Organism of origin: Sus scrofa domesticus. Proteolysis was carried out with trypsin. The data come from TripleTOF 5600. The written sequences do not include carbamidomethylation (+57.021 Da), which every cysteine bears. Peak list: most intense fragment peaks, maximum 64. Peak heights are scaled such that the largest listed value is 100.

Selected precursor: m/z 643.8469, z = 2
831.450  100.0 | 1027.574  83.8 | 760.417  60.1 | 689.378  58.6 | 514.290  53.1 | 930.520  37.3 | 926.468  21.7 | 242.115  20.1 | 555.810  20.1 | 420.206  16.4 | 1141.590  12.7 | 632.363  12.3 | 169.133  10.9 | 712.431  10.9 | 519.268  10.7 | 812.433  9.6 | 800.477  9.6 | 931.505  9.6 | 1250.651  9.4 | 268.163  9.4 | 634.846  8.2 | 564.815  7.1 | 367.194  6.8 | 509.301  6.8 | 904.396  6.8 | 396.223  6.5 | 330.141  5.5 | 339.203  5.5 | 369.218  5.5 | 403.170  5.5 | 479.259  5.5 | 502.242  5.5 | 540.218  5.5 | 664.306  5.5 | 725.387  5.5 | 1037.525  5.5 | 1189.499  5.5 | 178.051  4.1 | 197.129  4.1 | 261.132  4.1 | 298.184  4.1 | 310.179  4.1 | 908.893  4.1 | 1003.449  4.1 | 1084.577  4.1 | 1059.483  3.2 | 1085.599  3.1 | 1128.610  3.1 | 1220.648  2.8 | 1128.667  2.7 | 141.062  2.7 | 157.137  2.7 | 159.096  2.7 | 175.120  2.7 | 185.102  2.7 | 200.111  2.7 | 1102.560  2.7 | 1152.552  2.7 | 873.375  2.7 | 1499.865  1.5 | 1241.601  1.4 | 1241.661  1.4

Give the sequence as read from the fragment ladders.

Given a precursor m/z of 643.8469 and a charge of 2+, the neutral mass equals 1285.679 Da.

Here is the y series, read from the C-terminus and starting from water plus a proton (19.018):
y1 175.120: +156.102 = R
y3 420.206: +245.086 = perhaps M + N (order unknown)
y4 519.268: +99.062 = V
y5 632.363: +113.095 = L/I
y6 689.378: +57.015 = G
y7 760.417: +71.039 = A
y8 831.450: +71.033 = A
y9 930.520: +99.070 = V
y10 1027.574: +97.054 = P
y11 1128.610: +101.036 = T
From the final y ion to the full peptide (MH+): 158.08 = perhaps A + S, or G + T (order unknown)

Partial sequence: (158.08 Da)TPVAAGLV(245.086 Da)R. Read L as L or I.

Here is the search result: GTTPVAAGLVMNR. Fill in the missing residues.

GT accounts for the 158.08 gap (calc. 158.069).
MN accounts for the 245.086 gap (calc. 245.083).
The whole peptide comes to 1285.681 Da, against 1285.679 measured.

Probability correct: 99%
Interpreted peaks:
internal PV-CO	169.133
y1	175.120
internal PV	197.129
b3-H2O	242.115
internal PVAA	339.203
internal PVAAG	396.223
y3-NH3	403.170
y3	420.206
y4-NH3	502.242
y10²⁺	514.290
y4	519.268
y11-H2O²⁺	555.810
y11²⁺	564.815
y5	632.363
precursor-H2O²⁺	634.846
y6	689.378
y7	760.417
y8	831.450
y9	930.520
y10	1027.574
y11	1128.610